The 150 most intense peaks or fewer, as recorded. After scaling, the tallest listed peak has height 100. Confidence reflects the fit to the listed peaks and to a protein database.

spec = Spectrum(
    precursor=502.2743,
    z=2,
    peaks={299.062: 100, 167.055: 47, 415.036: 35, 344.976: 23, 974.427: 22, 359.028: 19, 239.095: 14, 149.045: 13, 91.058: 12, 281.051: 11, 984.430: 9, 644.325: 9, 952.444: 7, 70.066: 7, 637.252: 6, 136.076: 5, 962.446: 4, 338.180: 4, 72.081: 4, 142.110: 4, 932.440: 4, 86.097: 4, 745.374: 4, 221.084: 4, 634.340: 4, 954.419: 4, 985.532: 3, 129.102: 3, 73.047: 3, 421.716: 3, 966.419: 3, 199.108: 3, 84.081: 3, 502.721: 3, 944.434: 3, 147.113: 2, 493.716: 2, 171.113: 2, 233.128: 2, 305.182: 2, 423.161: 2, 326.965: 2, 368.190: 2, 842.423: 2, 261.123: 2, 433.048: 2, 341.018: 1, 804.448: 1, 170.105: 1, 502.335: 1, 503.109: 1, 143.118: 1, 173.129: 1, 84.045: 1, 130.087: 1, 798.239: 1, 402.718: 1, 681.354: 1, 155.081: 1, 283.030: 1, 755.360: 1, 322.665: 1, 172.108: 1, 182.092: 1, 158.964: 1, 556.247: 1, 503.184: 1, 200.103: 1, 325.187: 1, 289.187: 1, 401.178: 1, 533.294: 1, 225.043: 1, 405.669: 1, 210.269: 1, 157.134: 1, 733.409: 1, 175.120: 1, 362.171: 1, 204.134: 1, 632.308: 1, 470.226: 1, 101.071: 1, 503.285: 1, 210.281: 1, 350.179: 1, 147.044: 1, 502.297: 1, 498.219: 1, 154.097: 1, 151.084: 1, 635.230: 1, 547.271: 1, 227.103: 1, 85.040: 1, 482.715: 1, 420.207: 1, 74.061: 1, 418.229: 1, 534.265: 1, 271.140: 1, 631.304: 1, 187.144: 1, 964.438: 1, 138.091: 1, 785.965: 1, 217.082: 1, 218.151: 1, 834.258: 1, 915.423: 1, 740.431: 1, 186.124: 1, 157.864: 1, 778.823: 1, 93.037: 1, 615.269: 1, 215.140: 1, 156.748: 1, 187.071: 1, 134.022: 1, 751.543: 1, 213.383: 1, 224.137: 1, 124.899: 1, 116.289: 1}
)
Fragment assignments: 147.113 (y1 +K), 204.134 (y2 +G), 305.182 (y3 +T), 420.207 (y4 +D), 533.294 (y5 +L), 634.340 (y6 +T), 733.409 (y7 +V), 804.448 (y8 +A), 200.103 (b2 +QA), 271.140 (b3 +A), 129.102 (y1-18), 130.087 (y1-17), 186.124 (y2-18), 182.092 (b2-18), 681.354 (b7-18), 101.071 (a1), 172.108 (a2), 72.081 (V immonium), 74.061 (T immonium), 84.045 (Q-17 immonium), 84.081 (K-17 immonium), 86.097 (L/I immonium)
Best match: QAAVTLDTGK - 0.90
Modifications: none
Chemical formula: C42H74N12O16
Calculated mass: 1002.5346 Da
Mass error: -0.5 ppm
Source protein: Copper resistance protein CopC/CopD (NVIE_014300, A0A060HK45)
Precursor neutral mass: 1002.534 Da
Order taken from the database: Q1-A2

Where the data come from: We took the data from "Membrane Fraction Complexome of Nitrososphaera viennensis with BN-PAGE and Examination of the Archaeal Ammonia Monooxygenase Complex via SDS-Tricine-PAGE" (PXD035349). Organism(s): Nitrososphaera viennensis EN76. Sample details: strain: EN76; material: membrane fraction; medium: freshwater medium with ammonium chloride and pyruvate; setting: continuous bioreactor culture; extract: n-dodecyl-beta-D-maltoside solubilised membrane proteins, gel bands. The proteins were cleaved with trypsin. Instrument: Q Exactive HF. Charge deconvolution was applied to those fragments whose charge was readable.